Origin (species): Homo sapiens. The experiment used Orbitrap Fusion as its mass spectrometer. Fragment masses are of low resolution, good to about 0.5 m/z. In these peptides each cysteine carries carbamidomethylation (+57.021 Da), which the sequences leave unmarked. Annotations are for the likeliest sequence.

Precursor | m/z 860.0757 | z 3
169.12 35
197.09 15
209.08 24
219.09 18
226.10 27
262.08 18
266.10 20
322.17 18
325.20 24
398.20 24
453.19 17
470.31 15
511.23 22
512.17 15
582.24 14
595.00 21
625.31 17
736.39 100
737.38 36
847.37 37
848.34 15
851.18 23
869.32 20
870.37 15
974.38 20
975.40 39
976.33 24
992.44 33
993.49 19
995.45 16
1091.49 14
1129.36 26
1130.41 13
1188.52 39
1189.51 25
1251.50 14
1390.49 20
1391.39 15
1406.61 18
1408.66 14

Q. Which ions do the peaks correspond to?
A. 398.20 y(3), 511.23 y(4), 736.39 y(6), 992.44 y(8), 1091.49 y(9), 1188.52 y(10), 595.00 y(10)(2+), 625.31 b(5), 869.32 b(7), 1129.36 b(9), 1390.49 b(11), 266.10 y(2)-18, 847.37 y(7)-17, 974.38 y(8)-18, 975.40 y(8)-17, 219.09 a(2), 737.38 y(6) iso1, 848.34 y(7)-17 iso1, 870.37 b(7) iso1, 976.33 y(8)-17 iso1, 993.49 y(8) iso1, 1130.41 b(9) iso1, 1189.51 y(10) iso1, 1391.39 b(11) iso1

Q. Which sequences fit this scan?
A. DMEK[Label:13C(6)15N(2)]LDEMEFNPVQQPQLNEK[Label:13C(6)15N(2)], 0.99

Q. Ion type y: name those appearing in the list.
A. y3, y4, y6, y8, y9 and y10.